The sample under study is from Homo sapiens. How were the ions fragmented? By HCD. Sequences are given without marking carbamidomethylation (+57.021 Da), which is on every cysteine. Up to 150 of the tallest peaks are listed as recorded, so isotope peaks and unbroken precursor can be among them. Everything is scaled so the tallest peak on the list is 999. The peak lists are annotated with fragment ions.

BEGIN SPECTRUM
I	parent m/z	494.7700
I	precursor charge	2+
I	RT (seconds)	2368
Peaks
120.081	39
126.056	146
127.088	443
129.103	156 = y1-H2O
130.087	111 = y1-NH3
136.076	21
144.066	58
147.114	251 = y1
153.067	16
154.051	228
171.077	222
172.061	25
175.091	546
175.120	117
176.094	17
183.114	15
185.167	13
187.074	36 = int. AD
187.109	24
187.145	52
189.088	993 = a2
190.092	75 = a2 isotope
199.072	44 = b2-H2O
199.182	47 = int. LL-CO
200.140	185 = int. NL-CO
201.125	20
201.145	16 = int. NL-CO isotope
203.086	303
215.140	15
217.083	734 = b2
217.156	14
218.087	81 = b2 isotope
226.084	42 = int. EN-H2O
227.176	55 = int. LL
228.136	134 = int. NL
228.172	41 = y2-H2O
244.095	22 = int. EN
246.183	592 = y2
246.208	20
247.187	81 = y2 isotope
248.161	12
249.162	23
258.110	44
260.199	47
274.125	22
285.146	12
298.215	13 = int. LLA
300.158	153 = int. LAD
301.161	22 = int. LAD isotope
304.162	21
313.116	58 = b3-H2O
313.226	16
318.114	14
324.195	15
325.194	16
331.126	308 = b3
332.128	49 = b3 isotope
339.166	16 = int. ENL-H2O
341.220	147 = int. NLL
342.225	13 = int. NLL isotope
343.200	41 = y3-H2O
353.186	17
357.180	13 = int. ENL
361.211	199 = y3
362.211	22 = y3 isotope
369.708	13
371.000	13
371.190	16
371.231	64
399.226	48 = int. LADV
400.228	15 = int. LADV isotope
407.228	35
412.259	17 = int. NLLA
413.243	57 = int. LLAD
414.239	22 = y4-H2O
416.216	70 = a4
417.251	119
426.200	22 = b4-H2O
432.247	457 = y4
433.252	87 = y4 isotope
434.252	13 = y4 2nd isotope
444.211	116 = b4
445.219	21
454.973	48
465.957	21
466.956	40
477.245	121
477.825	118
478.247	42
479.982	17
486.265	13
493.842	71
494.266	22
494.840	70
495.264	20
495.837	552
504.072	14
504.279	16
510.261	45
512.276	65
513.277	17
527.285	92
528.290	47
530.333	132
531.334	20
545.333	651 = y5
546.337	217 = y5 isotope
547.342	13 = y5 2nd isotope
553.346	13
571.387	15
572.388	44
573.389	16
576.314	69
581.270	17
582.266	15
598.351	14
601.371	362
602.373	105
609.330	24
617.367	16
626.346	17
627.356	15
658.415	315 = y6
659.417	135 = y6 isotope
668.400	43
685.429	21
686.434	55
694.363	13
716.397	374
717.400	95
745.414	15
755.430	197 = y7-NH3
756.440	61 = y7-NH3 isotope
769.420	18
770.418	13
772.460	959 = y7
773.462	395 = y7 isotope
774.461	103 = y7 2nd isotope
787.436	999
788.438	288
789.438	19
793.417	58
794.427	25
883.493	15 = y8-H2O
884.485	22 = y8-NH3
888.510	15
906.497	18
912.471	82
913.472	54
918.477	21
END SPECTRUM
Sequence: SENLLADVK, 0.99
Calculated mass: 987.5237 Da | Intensity explained: 54% | Bond coverage: 7 of 8 | Protein's organism: Homo sapiens | Measured neutral mass: 987.525 Da | Order not fixed by the main ion series: S1-E2